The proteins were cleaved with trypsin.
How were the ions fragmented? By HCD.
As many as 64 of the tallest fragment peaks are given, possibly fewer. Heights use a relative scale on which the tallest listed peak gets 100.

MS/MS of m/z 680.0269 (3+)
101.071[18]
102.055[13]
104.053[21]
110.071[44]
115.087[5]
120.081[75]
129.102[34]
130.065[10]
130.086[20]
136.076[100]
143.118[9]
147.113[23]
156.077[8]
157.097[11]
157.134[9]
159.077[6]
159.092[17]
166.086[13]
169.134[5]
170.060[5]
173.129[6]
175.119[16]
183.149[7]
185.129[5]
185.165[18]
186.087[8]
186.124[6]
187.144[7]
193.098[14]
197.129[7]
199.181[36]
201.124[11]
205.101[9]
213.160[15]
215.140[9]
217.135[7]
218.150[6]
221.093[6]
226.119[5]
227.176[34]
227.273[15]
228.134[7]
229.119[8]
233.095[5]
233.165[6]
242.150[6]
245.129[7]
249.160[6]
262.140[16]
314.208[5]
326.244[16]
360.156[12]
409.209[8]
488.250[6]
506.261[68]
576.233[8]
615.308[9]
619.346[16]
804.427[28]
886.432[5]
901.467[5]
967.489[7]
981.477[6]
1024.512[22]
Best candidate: IIVLTMDDLGYGQLPFDK
Conf.: confident
Competing matches: none
PTMs: none
Mass error: +4.7 ppm
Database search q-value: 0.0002
What each peak is:
  101.071 imm. Q
  104.053 imm. M
  120.081 imm. F
  129.102 y1-H2O
  130.086 y1-NH3
  136.076 imm. Y
  147.113 y1
  185.165 int. IV-CO
  186.087 int. GQ
  187.144 int. LT-CO
  193.098 int. GY-CO
  197.129 int. LT-H2O
  199.181 a2
  201.124 int. DL-CO
  205.101 int. TM-CO
  213.160 int. IV
  215.140 int. LT
  217.135 int. PF-CO
  221.093 int. GY
  227.176 b2
  229.119 int. DL
  233.095 int. TM
  242.150 int. QL
  245.129 int. PF
  262.140 y2
  314.208 int. VLT
  326.244 b3
  360.156 int. PFD
  409.209 y3
  488.250 y4-H2O
  506.261 y4
  619.346 y5
  804.427 y7
  901.467 b8
  967.489 y8
  1024.512 y9